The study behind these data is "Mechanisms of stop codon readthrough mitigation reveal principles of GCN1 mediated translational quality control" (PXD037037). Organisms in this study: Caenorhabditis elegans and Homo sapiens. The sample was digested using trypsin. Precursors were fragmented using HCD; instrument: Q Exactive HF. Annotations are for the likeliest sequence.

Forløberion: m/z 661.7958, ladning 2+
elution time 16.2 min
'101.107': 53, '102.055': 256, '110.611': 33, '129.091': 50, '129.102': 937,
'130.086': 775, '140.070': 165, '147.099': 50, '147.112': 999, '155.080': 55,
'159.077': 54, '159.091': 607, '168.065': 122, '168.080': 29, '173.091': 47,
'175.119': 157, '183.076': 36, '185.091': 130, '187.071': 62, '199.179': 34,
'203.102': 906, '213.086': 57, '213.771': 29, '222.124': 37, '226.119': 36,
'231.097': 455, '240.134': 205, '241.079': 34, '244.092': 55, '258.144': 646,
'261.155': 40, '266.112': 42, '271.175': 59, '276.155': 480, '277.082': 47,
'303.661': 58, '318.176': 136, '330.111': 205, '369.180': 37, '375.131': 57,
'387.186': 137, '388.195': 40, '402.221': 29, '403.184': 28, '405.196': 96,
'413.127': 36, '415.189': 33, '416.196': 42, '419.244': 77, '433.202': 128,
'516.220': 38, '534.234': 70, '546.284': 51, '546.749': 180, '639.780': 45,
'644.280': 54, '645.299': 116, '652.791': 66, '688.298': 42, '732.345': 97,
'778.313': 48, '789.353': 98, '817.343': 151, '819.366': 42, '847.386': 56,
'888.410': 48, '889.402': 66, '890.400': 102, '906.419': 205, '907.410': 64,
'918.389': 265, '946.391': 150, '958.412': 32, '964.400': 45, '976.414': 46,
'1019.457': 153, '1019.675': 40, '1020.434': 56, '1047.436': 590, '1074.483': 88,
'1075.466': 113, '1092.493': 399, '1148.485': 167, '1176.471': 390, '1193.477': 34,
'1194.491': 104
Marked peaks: 101.107 [immonium K]; 102.055 [immonium E]; 129.102 [y1-18]; 130.086 [y1-17]; 147.112 [y1]; 159.091 [immonium W]; 203.102 [a2]; 213.086 [b2-18]; 231.097 [b2]; 258.144 [y2-18]; 276.155 [y2]; 387.186 [y3-18]; 405.196 [y3]; 534.234 [y4]; 546.749 [y8^2]; 652.791 [prec-18^2]; 789.353 [b6]; 888.410 [y7-18]; 890.400 [a7]; 906.419 [y7]; 918.389 [b7]; 1047.436 [b8]; 1074.483 [y8-18]; 1075.466 [y8-17]; 1092.493 [y8]; 1148.485 [a9]; 1176.471 [b9]
Peptide: TEWSREEEEK (99%)
Elemental formula: C55H83N15O23
Error: -1.2 ppm
Intensity explained: 69%
Cleavages seen: 6 of 9
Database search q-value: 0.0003
Protein match: Cell division cycle 5-like protein (CDC5L, Q99459)
Residues: 61-70
Protein's organism: Homo sapiens
Measured neutral mass: 1321.577 Da
Order taken from the database: T1-E2, S4-E6
Another precursor seems to contribute: EAM[Oxidation]EDGEIDGNK (2+), giving 261.155 [y2]; 318.176 [y3]; 433.202 [y4]; 546.284 [y5]; 732.345 [y7]; 976.414 [y9]; 1194.491 [y11]